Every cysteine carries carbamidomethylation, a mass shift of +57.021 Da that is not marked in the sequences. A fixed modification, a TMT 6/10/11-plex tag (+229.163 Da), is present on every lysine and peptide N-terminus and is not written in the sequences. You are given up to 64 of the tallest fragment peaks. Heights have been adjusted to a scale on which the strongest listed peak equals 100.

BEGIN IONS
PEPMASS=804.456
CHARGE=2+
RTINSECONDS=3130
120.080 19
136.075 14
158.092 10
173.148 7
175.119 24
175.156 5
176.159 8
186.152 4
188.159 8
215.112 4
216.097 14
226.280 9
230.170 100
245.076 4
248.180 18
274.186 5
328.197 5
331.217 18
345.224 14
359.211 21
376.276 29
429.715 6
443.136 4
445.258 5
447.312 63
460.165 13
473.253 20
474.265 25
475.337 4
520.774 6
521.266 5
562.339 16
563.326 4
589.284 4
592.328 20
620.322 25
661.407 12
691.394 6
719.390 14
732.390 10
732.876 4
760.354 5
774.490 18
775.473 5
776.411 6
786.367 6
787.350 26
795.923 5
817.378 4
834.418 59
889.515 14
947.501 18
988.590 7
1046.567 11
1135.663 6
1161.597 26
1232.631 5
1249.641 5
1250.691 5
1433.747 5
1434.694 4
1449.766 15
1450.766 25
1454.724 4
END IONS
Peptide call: ENFVDIVDAK
Assignment confidence: 99%
Elemental formula: C67[13C]8H120N14[15N]2O22 | Bond coverage: 9 of 9 | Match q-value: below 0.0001 | Protein: Cytochrome c oxidase assembly factor 1 homolog (COA1, Q9GZY4) | Species: Homo sapiens | Neutral mass: 1606.897 Da
Ion assignments: 376.276 y1; 447.312 y2; 562.339 y3; 661.407 y4; 774.490 y5; 889.515 y6; 445.258 y6(2+); 988.590 y7; 1135.663 y8; 359.211 b1; 473.253 b2; 620.322 b3; 719.390 b4; 834.418 b5; 947.501 b6; 1046.567 b7; 1161.597 b8; 1232.631 b9; 331.217 a1; 592.328 a3; 691.394 a4; 120.080 imm F; 230.170 whole tag

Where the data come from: organism=Homo sapiens. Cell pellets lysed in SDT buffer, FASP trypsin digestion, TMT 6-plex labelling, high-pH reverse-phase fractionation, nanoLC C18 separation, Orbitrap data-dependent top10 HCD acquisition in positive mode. The sample: strain: SaOS-2; material: osteosarcoma cells; tmt mix: MST4 overexpression and empty vector control, three replicates each. Peptides were generated by digestion with trypsin. Mass spectrometer Orbitrap Fusion, fragmentation HCD.